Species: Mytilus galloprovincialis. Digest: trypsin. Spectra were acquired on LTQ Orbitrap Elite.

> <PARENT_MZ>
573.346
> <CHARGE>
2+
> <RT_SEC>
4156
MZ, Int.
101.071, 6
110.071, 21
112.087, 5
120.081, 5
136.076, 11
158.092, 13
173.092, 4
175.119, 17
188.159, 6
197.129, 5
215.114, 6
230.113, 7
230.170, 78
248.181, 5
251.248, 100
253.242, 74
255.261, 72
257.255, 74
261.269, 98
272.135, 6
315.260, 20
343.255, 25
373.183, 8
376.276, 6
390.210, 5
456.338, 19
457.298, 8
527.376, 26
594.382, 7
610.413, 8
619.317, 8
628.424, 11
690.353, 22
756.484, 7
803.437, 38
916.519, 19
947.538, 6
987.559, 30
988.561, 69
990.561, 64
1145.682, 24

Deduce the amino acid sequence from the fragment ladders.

The 2+ precursor at m/z 573.346 corresponds to a neutral mass of 1144.677 Da.

y ladder (C-terminus first), start = water + proton (19.018):
y1 175.119: +156.101 = R
y 390.210: +215.091 = a gap consistent with N + T, or Q + S
y 619.317: +229.107 = a gap consistent with Q + T
y 690.353: +71.036 = A
y 803.437: +113.084 = L/I
Remaining mass between the last y ion and MH+: 342.25 = L/I with the terminal +229.16

b ions in order from the N-terminus, measured from a proton (1.007):
b1 343.255: +342.248 = L/I with the terminal +229.16
b2 456.338: +113.083 = L/I
b3 527.376: +71.038 = A
b4 628.424: +101.048 = T
b5 756.484: +128.060 = Q

These steps get as far as (+229.16)-LLATQ<215.091>R, leaving the gaps open. Each L may be isoleucine.

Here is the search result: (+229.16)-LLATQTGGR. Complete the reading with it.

Gap 215.091 -> TGG (215.091)
The peptide's calculated mass is 1144.677 Da.

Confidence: 0.99
Identified fragments:
- Imm-Q, 101.071
- Imm-R-NH3, 112.087
- y1-NH3+, 158.092
- y1+, 175.119
- y2-NH3+, 215.114
- cleaved tag, 230.170
- y3-NH3+, 272.135
- a1+, 315.260
- b1+, 343.255
- y4-NH3+, 373.183
- y4+, 390.210
- b2+, 456.338
- b3+, 527.376
- b4-H2O+, 610.413
- y6+, 619.317
- b4+, 628.424
- y7+, 690.353
- b5+, 756.484
- y8+, 803.437
- parent+, 1145.682